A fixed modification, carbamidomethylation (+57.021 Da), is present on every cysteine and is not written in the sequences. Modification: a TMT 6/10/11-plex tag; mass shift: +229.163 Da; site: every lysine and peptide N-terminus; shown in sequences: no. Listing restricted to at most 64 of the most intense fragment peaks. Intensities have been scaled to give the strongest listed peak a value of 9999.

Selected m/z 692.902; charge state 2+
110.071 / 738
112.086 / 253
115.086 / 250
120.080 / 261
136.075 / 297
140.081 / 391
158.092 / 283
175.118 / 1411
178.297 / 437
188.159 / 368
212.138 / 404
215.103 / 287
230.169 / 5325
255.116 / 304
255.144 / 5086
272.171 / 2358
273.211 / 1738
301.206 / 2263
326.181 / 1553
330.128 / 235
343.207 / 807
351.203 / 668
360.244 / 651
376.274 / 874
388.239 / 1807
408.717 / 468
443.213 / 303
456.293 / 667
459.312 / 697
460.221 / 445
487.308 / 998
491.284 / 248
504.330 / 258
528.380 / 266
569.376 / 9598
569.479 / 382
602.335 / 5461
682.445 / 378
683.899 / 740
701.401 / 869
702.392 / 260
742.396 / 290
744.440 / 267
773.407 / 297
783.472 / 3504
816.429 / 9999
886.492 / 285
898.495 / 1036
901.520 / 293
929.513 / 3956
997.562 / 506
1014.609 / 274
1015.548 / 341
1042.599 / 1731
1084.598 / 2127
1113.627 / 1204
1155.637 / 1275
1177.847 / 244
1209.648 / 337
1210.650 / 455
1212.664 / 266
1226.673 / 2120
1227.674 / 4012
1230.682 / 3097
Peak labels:
* 112.086 = immonium R-NH3
* 158.092 = y_1-NH3
* 175.118 = y_1
* 215.103 = VD internal
* 230.169 = cleaved tag
* 255.144 = y_2-NH3
* 272.171 = y_2
* 273.211 = a_1
* 301.206 = b_1
* 326.181 = y_3-NH3
* 330.128 = DVD internal
* 343.207 = y_3
* 360.244 = a_2
* 388.239 = b_2
* 443.213 = DVDL internal
* 456.293 = y_4
* 459.312 = a_3
* 487.308 = b_3
* 569.376 = y_5
* 602.335 = b_4
* 683.899 = precursor-H2O^2
* 701.401 = b_5
* 783.472 = y_7
* 816.429 = b_6
* 898.495 = y_8
* 901.520 = a_7
* 929.513 = b_7
* 997.562 = y_9
* 1042.599 = b_8
* 1084.598 = y_10
* 1113.627 = b_9
ID: ASVDVDLLAPR [99%]
Matched intensity: 76%
Cleavages seen: 10 of 10
Observed mass: 1383.789 Da
Order not shown by the fragments: none

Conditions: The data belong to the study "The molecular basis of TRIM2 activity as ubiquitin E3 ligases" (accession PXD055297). Species listed for the study: Homo sapiens and Mus musculus. Recorded for this sample: method: TMT isobaric labelling, high pH reversed-phase fractionation, nanoLC-MS/MS DDA; fraction: fraction 10. Peptides were produced with trypsin as the protease. Fragmentation type: HCD.